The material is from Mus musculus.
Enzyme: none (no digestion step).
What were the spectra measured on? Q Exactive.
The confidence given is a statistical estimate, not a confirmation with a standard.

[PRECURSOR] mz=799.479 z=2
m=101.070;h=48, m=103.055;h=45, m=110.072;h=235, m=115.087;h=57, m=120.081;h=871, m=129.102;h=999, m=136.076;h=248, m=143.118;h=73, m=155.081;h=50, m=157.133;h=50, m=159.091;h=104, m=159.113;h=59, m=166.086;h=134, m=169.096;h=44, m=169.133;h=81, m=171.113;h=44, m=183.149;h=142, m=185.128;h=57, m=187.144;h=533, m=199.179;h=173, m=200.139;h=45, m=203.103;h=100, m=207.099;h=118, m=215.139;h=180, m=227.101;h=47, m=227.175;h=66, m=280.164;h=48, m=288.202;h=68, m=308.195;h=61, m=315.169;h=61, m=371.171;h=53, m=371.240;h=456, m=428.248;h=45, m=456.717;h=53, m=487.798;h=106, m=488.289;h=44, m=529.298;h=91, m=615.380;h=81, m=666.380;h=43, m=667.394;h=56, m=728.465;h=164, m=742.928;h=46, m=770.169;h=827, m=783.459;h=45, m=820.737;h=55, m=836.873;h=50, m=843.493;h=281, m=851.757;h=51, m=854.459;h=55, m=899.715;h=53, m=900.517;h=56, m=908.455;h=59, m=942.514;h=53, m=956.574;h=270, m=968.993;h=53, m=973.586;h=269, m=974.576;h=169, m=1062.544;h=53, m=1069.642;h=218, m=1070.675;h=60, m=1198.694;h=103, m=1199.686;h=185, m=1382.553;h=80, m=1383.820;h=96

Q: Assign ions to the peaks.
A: a2 at 187.14, y7 at 843.49, y8 at 956.57, b2 at 215.14, y6 at 728.47, y10 at 1198.69, y12 at 1383.82, b5 at 529.30, y5 at 615.38, y2 at 288.20, int(IGKE) at 428.25

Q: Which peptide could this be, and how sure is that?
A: TIGKEIIDLVLDRI
Conf.: very strong